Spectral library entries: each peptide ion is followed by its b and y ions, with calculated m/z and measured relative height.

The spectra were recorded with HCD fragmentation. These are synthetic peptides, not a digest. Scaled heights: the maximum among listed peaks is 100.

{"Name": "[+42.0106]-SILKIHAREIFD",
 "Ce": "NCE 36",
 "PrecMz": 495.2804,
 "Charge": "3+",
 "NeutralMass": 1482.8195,
 "ions": [[134.0448,69,"y1"],[243.1339,28,"b2"],[281.1132,44,"y2"],[356.2180,19,"b3"],[367.7316,4,"b6^2+"],[444.2221,52,"y7^2+"],[481.3007,76,"b8^2+"],[500.7642,18,"y8^2+"],[545.8220,83,"b9^2+"],[564.8116,57,"y9^2+"],[597.3970,20,"b5"],[602.3641,42,"b10^2+"],[621.3537,85,"y10^2+"],[677.8957,17,"y11^2+"],[679.3409,20,"y5"],[750.3781,70,"y6"],[887.4370,100,"y7"],[961.5942,16,"b8"],[1000.5211,65,"y8"],[1090.6367,5,"b9"],[1128.6160,8,"y9"]]}

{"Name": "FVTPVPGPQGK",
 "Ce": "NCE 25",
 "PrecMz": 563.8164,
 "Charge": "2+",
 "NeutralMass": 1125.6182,
 "ions": [[204.1343,3,"y2"],[247.1441,72,"b2"],[292.1635,3,"y6^2+"],[341.6978,3,"y7^2+"],[348.1918,50,"b3"],[390.2242,22,"y8^2+"],[429.2456,2,"y4"],[440.7480,96,"y9^2+"],[445.2445,1,"b4"],[486.2671,2,"y5"],[544.3130,8,"b5"],[583.3198,85,"y6"],[682.3882,6,"y7"],[779.4410,100,"y8"],[880.4887,59,"y9"],[979.5571,2,"y10"]]}

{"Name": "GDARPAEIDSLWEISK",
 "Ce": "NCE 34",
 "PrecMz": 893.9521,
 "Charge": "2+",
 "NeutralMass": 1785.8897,
 "ions": [[147.1128,36,"y1"],[234.1448,100,"y2"],[347.2289,45,"y3"],[400.1939,17,"b4"],[463.2223,4,"b9^2+"],[476.2715,21,"y4"],[506.7383,20,"b10^2+"],[563.2804,3,"b11^2+"],[568.2838,3,"b6"],[656.3200,12,"b12^2+"],[662.3508,14,"y5"],[697.3264,22,"b7"],[720.8413,10,"b13^2+"],[807.9279,43,"y14^2+"],[810.4105,11,"b8"],[862.4669,4,"y7"],[925.4374,50,"b9"],[1012.4694,40,"b10"],[1125.5535,99,"b11"],[1311.6328,29,"b12"],[1440.6754,79,"b13"],[1553.7594,4,"b14"]]}

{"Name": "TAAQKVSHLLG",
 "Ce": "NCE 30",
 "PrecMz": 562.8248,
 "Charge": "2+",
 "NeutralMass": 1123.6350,
 "ions": [[173.0921,100,"b2"],[189.1234,23,"y2"],[244.1292,19,"b3"],[302.2074,7,"y3"],[372.1878,8,"b4"],[412.2247,64,"b8^2+"],[439.2664,16,"y4"],[441.2638,3,"y8^2+"],[468.7667,80,"b9^2+"],[476.7823,25,"y9^2+"],[500.2827,3,"b5"],[512.3009,15,"y10^2+"],[525.3087,30,"b10^2+"],[526.2984,17,"y5"],[599.3511,7,"b6"],[625.3668,10,"y6"],[686.3832,7,"b7"],[753.4617,16,"y7"],[823.4421,31,"b8"],[881.5203,8,"y8"],[936.5261,10,"b9"],[952.5574,17,"y9"]]}

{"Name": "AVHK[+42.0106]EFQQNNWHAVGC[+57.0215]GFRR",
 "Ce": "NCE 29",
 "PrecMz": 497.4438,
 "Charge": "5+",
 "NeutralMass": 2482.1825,
 "ions": [[171.1128,4,"b2"],[175.1190,10,"y1"],[304.1635,14,"b5^2+"],[308.1717,30,"b3"],[353.8470,13,"y9^3+"],[376.6847,14,"y6^2+"],[377.6978,13,"b6^2+"],[415.8734,6,"y10^3+"],[426.2189,22,"y7^2+"],[441.7271,5,"b7^2+"],[453.8878,10,"y11^3+"],[461.7374,70,"y8^2+"],[478.2773,23,"b4"],[491.9021,20,"y12^3+"],[530.2669,100,"y9^2+"],[534.5883,7,"y13^3+"],[607.3198,61,"b5"],[623.3065,37,"y10^2+"],[680.3280,23,"y11^2+"],[737.3495,27,"y12^2+"],[754.3882,19,"b6"],[801.3788,8,"y13^2+"],[882.4468,5,"b7"]]}

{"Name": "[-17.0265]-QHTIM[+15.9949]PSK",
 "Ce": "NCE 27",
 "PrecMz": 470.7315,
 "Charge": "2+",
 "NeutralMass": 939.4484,
 "ions": [[147.1128,20,"y1"],[234.1448,9,"y2"],[249.0982,100,"b2"],[305.6363,2,"b5^2+"],[331.1976,99,"y3"],[350.1459,61,"b3"],[397.6787,3,"b7^2+"],[415.2155,7,"y7^2+"],[463.2299,39,"b4"],[478.2330,67,"y4"],[591.3171,29,"y5"],[610.2654,49,"b5"],[692.3647,71,"y6"],[794.3502,3,"b7"]]}

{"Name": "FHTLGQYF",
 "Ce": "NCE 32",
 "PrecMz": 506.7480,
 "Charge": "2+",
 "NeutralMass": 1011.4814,
 "ions": [[166.0863,100,"y1"],[285.1346,30,"b2"],[329.1496,22,"y2"],[386.1823,21,"b3"],[499.2664,7,"b4"],[556.2878,13,"b5"],[684.3464,48,"b6"],[847.4097,12,"b7"]]}

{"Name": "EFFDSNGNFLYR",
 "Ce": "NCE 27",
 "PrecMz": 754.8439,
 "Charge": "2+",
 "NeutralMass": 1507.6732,
 "ions": [[175.1190,27,"y1"],[277.1183,70,"b2"],[338.1823,58,"y2"],[424.1867,5,"b3"],[451.2664,39,"y3"],[485.7407,2,"y8^2+"],[539.2136,5,"b4"],[543.2542,2,"y9^2+"],[598.3348,30,"y4"],[616.7884,14,"y10^2+"],[626.2457,2,"b5"],[690.3226,3,"y11^2+"],[712.3777,18,"y5"],[740.2886,1,"b6"],[769.3992,70,"y6"],[797.3101,1,"b7"],[883.4421,59,"y7"],[970.4741,89,"y8"],[1058.4214,2,"b9"],[1085.5011,100,"y9"],[1232.5695,74,"y10"]]}

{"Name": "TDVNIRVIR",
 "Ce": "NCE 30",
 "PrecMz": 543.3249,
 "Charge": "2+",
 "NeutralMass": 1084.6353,
 "ions": [[175.1190,14,"y1"],[217.0819,7,"b2"],[288.2030,1,"y2"],[316.1503,2,"b3"],[385.7534,1,"y6^2+"],[387.2714,3,"y3"],[430.1932,2,"b4"],[435.2876,100,"y7^2+"],[492.8011,2,"y8^2+"],[699.3784,1,"b6"],[798.4468,3,"b7"],[911.5309,8,"b8"]]}

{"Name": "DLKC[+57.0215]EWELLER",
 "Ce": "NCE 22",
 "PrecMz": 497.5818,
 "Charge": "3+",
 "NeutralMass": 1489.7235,
 "ions": [[175.1190,5,"y1"],[209.1264,4,"y3^2+"],[229.1183,13,"b2"],[265.6685,17,"y4^2+"],[304.1616,23,"y2"],[323.6469,2,"b5^2+"],[330.1898,2,"y5^2+"],[357.2133,1,"b3"],[416.6866,24,"b6^2+"],[417.2456,66,"y3"],[423.2294,5,"y6^2+"],[481.2078,27,"b7^2+"],[517.2439,2,"b4"],[530.3297,100,"y4"],[537.7499,9,"b8^2+"],[567.7661,2,"y8^2+"],[631.8135,40,"y9^2+"],[646.2865,26,"b5"],[659.3723,51,"y5"],[832.3658,22,"b6"],[845.4516,3,"y6"],[961.4084,23,"b7"],[1074.4924,4,"b8"]]}

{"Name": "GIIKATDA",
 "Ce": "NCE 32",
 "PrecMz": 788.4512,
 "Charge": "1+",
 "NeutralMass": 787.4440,
 "ions": [[171.1128,28,"b2"],[284.1969,52,"b3"],[412.2918,24,"b4"],[483.3289,96,"b5"],[505.2617,100,"y5"],[584.3766,28,"b6"],[618.3457,32,"y6"],[699.4036,30,"b7"]]}